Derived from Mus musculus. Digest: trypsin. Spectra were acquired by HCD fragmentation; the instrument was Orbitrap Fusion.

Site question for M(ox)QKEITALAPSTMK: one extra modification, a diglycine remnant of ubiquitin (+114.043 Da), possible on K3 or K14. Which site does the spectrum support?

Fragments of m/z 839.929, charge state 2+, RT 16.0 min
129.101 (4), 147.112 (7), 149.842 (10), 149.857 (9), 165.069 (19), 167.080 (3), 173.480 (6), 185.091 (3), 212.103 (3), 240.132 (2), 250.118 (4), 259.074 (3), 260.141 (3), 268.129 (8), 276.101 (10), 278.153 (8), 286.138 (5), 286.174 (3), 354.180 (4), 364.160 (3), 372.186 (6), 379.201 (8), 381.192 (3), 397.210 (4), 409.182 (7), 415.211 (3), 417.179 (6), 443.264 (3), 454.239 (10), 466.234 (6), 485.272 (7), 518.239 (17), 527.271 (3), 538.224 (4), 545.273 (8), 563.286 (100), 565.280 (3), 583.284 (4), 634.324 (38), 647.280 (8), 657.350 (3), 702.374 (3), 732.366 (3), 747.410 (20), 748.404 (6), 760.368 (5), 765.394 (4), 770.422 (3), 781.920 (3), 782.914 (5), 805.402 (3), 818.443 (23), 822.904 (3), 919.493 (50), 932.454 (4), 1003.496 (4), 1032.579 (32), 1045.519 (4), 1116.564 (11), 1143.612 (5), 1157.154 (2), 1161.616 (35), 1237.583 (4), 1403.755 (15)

The signal assigned to y5 at 563.286, y6 at 634.324 and y9 at 919.493 is compatible with K3 and not with K14. The modified site is K3, giving M(ox)QK(gg)EITALAPSTMK.

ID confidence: high, 99%
Fragment assignments: 129.101 [y1-H2O], 147.112 [y1], 167.080 [int. PS-H2O], 185.091 [int. PS], 212.103 [b2-CH4SO], 259.074 [b2-NH3], 260.141 [y2-H2O], 268.129 [int. PST-H2O], 276.101 [b2], 278.153 [y2], 286.138 [int. PST], 286.174 [int. ITA], 354.180 [int. K(gg)E-H2O], 372.186 [int. K(gg)E], 379.201 [y3], 417.179 [int. PSTM], 454.239 [b3-CH4SO], 466.234 [y4], 485.272 [int. K(gg)EI], 518.239 [b3], 545.273 [y5-H2O], 563.286 [y5], 583.284 [b4-CH4SO], 634.324 [y6], 647.280 [b4], 702.374 [y12²⁺], 732.366 [a5], 747.410 [y7], 760.368 [b5], 818.443 [y8], 919.493 [y9], 932.454 [b7], 1032.579 [y10], 1045.519 [b8], 1116.564 [b9], 1143.612 [y11-H2O], 1161.616 [y11], 1403.755 [y12]